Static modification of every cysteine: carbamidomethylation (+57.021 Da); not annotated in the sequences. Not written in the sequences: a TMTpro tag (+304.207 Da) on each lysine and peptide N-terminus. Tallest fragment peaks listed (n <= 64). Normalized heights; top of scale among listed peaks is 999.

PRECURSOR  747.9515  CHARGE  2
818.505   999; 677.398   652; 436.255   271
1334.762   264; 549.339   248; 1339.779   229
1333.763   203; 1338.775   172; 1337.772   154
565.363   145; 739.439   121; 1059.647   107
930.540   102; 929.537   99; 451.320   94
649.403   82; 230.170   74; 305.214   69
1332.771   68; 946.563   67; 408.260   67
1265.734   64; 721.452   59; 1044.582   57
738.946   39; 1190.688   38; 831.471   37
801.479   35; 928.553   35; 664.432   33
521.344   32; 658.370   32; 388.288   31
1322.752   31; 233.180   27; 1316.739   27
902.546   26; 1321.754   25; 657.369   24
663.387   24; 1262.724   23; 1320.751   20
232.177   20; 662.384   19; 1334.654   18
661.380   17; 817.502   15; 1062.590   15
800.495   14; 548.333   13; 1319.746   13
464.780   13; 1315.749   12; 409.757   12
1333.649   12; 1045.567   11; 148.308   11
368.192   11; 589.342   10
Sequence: MLQPGVNK - confident
Modifications: only the fixed ones
Molecular formula: C54[13C]14H117N13[15N]4O17S
Theoretical neutral mass: 1493.8885 Da
Mass error: -0.0 ppm
Share of listed intensity explained: 66%
Bond coverage: 7 of 7
What each peak is:
818.505   999 y5; 677.398   652 b3; 436.255   271 b1
1334.762   264 ?; 549.339   248 b2; 1339.779   229 ?
1333.763   203 ?; 1338.775   172 ?; 1337.772   154 ?
565.363   145 y2; 739.439   121 precursor-17^2; 1059.647   107 y7
930.540   102 b6; 929.537   99 y6-17; 451.320   94 y1
649.403   82 a3; 230.170   74 ?; 305.214   69 whole tag
1332.771   68 ?; 946.563   67 y6; 408.260   67 a1
1265.734   64 ?; 721.452   59 y4; 1044.582   57 b7
738.946   39 precursor-18^2; 1190.688   38 ?; 831.471   37 b5
801.479   35 y5-17; 928.553   35 ?; 664.432   33 y3
521.344   32 a2; 658.370   32 ?; 388.288   31 ?
1322.752   31 ?; 233.180   27 ?; 1316.739   27 ?
902.546   26 a6; 1321.754   25 ?; 657.369   24 ?
663.387   24 ?; 1262.724   23 ?; 1320.751   20 ?
232.177   20 ?; 662.384   19 ?; 1334.654   18 ?
661.380   17 ?; 817.502   15 ?; 1062.590   15 ?
800.495   14 ?; 548.333   13 y2-17; 1319.746   13 ?
464.780   13 ?; 1315.749   12 ?; 409.757   12 y5^2
1333.649   12 ?; 1045.567   11 ?; 148.308   11 ?
368.192   11 internal PGVN; 589.342   10 ?

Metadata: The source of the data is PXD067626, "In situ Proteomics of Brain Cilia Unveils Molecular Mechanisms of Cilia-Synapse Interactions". The origin of the sample is Mus musculus. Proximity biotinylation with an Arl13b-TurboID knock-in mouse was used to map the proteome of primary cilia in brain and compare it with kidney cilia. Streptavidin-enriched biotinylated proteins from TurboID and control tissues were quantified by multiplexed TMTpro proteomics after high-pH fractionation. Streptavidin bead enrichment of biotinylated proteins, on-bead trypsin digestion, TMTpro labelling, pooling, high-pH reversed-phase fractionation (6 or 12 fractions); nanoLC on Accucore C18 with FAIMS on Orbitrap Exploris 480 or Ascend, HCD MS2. Sample details: extract: streptavidin-enriched biotinylated proteins; fraction: fraction 10. The proteins were cleaved with trypsin. Spectra were acquired by HCD fragmentation.